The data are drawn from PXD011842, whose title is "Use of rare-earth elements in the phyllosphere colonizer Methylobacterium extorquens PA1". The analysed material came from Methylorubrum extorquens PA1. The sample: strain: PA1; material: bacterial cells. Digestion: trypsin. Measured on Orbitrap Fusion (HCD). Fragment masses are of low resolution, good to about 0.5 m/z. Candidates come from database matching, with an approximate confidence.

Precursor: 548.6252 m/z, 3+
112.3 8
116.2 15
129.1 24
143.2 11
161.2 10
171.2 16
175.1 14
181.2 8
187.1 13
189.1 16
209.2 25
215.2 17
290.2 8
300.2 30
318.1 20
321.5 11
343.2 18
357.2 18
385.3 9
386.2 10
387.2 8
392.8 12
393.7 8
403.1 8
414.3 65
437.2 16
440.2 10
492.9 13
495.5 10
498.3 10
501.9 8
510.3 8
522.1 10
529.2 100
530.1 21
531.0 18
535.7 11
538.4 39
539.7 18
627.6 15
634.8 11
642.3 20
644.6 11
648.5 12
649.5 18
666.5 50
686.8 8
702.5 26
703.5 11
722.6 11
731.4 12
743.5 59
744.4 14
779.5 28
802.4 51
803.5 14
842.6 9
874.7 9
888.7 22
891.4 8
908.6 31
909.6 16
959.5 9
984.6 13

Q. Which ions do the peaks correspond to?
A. y1 at 175.1, y3 at 343.2, b3 at 357.2, y4 at 414.3, b10 2+ at 501.9, y5 at 529.2, y5 M+1 at 530.1, y6 or b13-H2O 2+ at 642.3, y13 2+ at 644.6, b7 at 731.4, y7 at 743.5, y7 M+1 at 744.4, b8 at 802.4, b8 M+1 at 803.5, y8 at 842.6, b10-H2O at 984.6

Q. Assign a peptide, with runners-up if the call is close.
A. KVEASESAVTIDAPAR
Probability: 99%

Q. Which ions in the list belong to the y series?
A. y1, y3, y4, y5, y7, y8 and y13.